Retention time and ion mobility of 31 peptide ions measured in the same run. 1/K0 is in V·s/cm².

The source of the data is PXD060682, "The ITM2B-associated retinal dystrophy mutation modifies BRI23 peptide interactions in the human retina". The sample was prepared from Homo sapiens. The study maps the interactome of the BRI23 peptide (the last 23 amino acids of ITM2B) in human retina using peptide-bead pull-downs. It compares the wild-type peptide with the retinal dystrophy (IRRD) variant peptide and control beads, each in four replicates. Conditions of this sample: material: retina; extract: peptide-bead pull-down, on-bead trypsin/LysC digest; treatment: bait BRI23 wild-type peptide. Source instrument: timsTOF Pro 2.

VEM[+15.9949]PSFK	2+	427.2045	22.2	0.752
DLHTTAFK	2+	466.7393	11.6	0.812
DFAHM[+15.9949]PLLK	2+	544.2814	30.6	0.889
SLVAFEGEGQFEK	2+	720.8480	28.7	1.004
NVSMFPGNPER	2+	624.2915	21.1	0.929
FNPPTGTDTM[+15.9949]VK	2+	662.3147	19.1	0.966
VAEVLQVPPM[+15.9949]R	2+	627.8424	28.8	0.937
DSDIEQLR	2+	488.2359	33.4	0.808
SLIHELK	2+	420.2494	13.5	0.796
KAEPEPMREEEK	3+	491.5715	5.9	0.811
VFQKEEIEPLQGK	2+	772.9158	18.1	1.077
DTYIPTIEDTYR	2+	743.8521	30.0	1.023
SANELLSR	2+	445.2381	13.2	0.775
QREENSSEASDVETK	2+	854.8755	5.7	1.041
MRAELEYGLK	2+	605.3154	18.7	0.945
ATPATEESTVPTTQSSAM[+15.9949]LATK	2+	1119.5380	21.0	1.235
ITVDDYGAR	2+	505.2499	14.3	0.843
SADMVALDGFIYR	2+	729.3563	38.2	0.996
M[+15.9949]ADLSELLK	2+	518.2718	35.1	0.836
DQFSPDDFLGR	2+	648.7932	33.6	0.932
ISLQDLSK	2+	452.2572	17.9	0.818
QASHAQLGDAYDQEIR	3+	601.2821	16.0	0.886
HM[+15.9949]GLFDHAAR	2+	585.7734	14.2	0.945
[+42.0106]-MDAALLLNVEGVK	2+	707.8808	42.4	1.041
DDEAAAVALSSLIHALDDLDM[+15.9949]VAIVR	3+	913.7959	42.6	1.193
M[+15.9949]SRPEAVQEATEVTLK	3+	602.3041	19.9	0.913
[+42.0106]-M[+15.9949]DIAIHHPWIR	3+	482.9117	27.2	0.804
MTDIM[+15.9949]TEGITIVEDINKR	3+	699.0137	38.7	0.962
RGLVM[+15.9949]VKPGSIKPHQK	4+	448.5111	9.1	0.812
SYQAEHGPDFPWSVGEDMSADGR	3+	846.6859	33.6	0.953
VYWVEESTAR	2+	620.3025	21.9	0.931